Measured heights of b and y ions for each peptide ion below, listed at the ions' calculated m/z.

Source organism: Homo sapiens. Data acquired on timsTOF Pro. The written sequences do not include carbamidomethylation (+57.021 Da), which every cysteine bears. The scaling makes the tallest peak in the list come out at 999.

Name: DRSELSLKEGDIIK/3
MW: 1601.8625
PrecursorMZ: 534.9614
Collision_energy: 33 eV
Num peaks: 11
465.256 999 b8++
545.329 378 y5
601.294 390 b5
615.802 579 b11++
674.372 658 y6
688.326 384 b6
801.410 445 b7
915.551 560 y8
929.505 512 b8
1002.583 268 y9
1230.596 341 b11

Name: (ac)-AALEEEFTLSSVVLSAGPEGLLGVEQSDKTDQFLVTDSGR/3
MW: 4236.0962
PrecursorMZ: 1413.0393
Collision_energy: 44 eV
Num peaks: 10
427.219 629 b4
535.247 474 y5
634.315 818 y6
1048.019 439 y19++
1246.119 413 y23++
1274.630 594 y24++
1353.664 921 y26++
1418.705 999 b13
1509.275 853 y29++
1596.307 646 y31++

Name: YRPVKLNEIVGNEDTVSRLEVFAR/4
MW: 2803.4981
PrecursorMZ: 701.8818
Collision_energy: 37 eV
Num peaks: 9
516.293 495 b4
538.814 625 y9++
557.324 803 b9++
646.852 971 y11++
768.394 999 y13++
796.905 177 y14++
814.426 934 b14++
846.439 821 y15++
1212.710 551 b10

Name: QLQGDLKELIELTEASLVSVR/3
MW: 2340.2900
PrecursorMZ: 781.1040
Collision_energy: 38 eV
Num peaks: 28
361.219 479 y3
456.743 562 b8++
460.288 798 y4
481.269 708 y9++
513.285 749 b9++
537.811 700 y10++
569.827 798 b10++
573.372 631 y5
634.348 666 b11++
655.341 62 b6
660.404 985 y6
690.890 132 b12++
731.441 909 y7
783.436 645 b7
805.935 430 b14++
860.484 340 y8
900.527 389 y16++
912.479 493 b8
961.531 999 y9
986.552 548 y18++
1025.563 257 b9
1050.581 603 y19++
1074.615 347 y10
1107.123 812 y20++
1203.658 354 y11
1267.689 291 b11
1380.773 555 b12
1481.821 416 b13

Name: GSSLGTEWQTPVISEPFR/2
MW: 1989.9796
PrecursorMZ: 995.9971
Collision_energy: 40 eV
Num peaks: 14
419.240 856 y3
548.283 473 y4
632.289 999 b7
635.315 945 y5
748.399 687 y6
818.368 473 b8
944.520 722 y8
946.427 464 b9
1045.568 865 y9
1047.474 410 b10
1173.626 366 y10
1356.679 285 b13
1359.706 223 y11
1488.748 749 y12

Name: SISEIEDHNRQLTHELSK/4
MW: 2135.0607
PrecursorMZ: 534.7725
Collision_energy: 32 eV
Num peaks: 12
234.145 999 y2
613.330 306 y5
613.336 554 y10++
659.325 605 b6
681.865 576 y11++
714.378 489 y6
739.379 744 y12++
803.900 897 y13++
827.462 438 y7
860.442 787 y14++
895.427 416 b15++
995.485 532 b17++